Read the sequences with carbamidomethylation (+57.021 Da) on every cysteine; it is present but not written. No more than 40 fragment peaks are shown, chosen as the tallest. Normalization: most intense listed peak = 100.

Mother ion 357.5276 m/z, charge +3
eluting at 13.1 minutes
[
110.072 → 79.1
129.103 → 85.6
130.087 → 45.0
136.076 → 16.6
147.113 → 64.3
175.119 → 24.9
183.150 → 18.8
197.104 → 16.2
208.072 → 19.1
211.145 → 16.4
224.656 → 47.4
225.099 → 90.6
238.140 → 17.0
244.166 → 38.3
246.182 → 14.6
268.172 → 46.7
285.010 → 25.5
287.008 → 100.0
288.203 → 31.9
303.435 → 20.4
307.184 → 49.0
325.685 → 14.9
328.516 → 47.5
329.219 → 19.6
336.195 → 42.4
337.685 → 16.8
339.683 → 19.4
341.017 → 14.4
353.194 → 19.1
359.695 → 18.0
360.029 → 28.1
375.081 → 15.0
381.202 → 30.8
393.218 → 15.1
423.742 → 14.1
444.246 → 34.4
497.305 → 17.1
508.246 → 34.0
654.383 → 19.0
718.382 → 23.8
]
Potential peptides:
1) SHKPLDM[Oxidation]VK - 0.99
Modifications: oxidation on M7 | Share of listed intensity explained: 54% | Cleavages seen: 7 of 8
Matched peaks: 225.099 b2+, 129.103 y1-H2O+, 110.072 immonium H, 147.113 y1+, 328.516 y8+++, 130.087 y1-NH3+, 336.195 precursor-CH4SO+++, 444.246 y4-CH4SO+, 508.246 y4+, 718.382 y6+, 329.219 y3-CH4SO+, 339.683 b6++, 353.194 b3+, 654.383 y6-CH4SO+, 359.695 y6++, 197.104 a2+, 393.218 y3+, 246.182 y2+, 423.742 y7++

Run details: The protease used was trypsin. Instrument: Q Exactive HF-X.